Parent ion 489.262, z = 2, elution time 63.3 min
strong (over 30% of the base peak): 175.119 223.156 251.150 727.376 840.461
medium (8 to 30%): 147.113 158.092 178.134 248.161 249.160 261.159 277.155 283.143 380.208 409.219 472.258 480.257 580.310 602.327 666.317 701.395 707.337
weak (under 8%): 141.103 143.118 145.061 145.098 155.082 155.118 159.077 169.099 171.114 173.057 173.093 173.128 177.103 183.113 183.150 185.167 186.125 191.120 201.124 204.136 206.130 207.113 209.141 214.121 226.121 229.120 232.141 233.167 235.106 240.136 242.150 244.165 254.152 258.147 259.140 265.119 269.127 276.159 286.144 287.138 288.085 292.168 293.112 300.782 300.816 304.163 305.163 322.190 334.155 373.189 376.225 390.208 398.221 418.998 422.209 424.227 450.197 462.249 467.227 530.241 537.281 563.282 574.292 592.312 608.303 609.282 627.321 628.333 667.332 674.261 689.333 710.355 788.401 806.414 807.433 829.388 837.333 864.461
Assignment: HIFLYER
Posterior probability: 0.99
Mods: none
Calculated monoisotopic mass: 976.5131 Da
Explained intensity: 52%
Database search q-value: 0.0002
Protein match: GTPase IMAP family member GIMD1 (Gimd1, B0BMZ3)
Precursor neutral mass: 976.509 Da
Stretches of unproven order: none
Fragment annotation:
y1	175.119
y2	304.163
y3	467.227
y4	580.310
y5	727.376
y6	840.461
b2	251.150
b3	398.221
y1-NH3	158.092
y2-NH3	287.138
y3-NH3	450.197
y4-NH3	563.282
y5-NH3	710.355
b3-H2O	380.208
a2	223.156
prec-H2O++	480.257
internal IF-CO	233.167
internal LY-CO	249.160
internal IF	261.159
internal YE-CO	265.119
internal LY	277.155
internal YE	293.112

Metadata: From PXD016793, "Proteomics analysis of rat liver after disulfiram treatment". Biological source: Rattus norvegicus. Recorded for this sample: strain: Sprague-Dawley; material: liver; treatment: disulfiram; dose: 100 mg/kg body weight; medium: standard diet; time: 12 weeks. Proteolytic enzyme: trypsin. The mass spectrometer used was Q Exactive, with HCD as the fragmentation method.